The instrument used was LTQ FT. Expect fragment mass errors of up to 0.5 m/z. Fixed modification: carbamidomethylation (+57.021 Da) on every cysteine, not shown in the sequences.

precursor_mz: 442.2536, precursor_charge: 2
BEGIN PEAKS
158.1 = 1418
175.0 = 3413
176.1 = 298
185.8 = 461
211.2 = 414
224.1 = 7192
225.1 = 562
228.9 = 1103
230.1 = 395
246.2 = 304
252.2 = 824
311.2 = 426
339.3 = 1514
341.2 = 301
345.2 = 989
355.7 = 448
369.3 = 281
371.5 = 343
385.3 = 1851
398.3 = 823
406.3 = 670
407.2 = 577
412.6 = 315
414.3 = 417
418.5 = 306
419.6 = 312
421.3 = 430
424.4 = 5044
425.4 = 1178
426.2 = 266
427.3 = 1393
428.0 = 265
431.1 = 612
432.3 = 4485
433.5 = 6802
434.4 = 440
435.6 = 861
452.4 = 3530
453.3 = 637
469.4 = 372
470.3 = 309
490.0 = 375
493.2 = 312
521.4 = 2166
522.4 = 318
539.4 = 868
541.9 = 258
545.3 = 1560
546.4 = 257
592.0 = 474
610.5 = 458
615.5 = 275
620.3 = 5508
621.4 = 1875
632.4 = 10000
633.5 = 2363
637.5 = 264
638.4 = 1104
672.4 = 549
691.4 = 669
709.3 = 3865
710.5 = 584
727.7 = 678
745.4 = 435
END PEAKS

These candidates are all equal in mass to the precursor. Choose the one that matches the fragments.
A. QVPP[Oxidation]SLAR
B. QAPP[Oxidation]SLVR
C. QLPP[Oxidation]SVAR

C; QLPP[Oxidation]SVAR.

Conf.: almost certain
Peaks accounted for: 175.0 -> y1, 246.2 -> y2, 345.2 -> y3, 432.3 -> y4, 545.3 -> y5, 339.3 -> b3, 452.4 -> b4, 539.4 -> b5, 638.4 -> b6, 709.3 -> b7, 158.1 -> y1-NH3, 414.3 -> y4-H2O, 224.1 -> b2-H2O, 521.4 -> b5-H2O, 620.3 -> b6-H2O, 691.4 -> b7-H2O, 311.2 -> a3, 433.5 -> prec-H2O++, 453.3 -> b4 iso1, 546.4 -> y5 iso1, 621.4 -> b6-H2O iso1, 710.5 -> b7 iso1